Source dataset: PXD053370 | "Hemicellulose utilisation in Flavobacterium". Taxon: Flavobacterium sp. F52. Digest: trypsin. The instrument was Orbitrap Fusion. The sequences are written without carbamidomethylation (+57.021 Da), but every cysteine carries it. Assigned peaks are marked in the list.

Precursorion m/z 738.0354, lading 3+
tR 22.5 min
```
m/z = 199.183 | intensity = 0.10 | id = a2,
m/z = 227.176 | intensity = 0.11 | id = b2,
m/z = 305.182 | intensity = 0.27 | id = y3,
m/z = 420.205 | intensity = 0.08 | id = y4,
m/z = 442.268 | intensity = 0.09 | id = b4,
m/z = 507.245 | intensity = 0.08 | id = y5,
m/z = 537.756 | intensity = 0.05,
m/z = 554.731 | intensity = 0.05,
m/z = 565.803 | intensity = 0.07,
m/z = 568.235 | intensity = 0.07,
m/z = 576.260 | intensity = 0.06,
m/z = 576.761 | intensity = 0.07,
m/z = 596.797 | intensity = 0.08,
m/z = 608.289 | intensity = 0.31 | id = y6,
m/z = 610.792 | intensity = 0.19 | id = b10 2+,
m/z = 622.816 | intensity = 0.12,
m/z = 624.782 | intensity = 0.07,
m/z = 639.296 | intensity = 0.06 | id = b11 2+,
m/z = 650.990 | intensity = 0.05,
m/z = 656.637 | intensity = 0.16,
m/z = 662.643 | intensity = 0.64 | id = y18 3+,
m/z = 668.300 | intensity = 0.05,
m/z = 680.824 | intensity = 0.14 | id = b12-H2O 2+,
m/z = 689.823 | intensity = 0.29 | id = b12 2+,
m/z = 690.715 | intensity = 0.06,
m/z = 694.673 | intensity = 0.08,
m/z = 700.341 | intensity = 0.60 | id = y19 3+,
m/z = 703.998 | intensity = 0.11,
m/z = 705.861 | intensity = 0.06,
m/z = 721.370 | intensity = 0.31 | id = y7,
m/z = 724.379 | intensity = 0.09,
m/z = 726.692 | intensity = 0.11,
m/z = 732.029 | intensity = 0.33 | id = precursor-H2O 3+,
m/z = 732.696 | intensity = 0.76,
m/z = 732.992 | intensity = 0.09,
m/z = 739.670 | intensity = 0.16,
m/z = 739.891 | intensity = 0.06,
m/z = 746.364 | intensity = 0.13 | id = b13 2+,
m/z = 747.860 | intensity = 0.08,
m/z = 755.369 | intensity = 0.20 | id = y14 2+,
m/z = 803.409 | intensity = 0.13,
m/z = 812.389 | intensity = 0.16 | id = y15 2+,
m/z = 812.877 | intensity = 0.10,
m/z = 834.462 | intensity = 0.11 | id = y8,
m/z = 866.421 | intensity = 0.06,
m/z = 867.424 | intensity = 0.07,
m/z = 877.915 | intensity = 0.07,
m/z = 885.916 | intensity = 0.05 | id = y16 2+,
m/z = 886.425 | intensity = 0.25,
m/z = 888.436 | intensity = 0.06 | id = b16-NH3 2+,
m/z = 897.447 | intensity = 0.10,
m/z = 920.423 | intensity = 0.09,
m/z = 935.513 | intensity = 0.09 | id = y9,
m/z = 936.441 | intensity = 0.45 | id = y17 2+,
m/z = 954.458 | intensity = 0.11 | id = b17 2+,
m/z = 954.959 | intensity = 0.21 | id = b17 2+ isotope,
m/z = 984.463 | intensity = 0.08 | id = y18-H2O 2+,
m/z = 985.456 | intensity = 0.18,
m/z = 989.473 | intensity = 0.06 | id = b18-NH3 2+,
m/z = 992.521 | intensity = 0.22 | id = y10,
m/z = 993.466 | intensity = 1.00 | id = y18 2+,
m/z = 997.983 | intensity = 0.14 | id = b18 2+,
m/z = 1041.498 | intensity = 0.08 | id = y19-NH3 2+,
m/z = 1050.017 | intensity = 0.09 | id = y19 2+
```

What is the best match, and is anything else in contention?
ILNTFNHENHGTLITSN[Deamidated]SAK
Confidence in the match: 0.98
Alternative assignments: -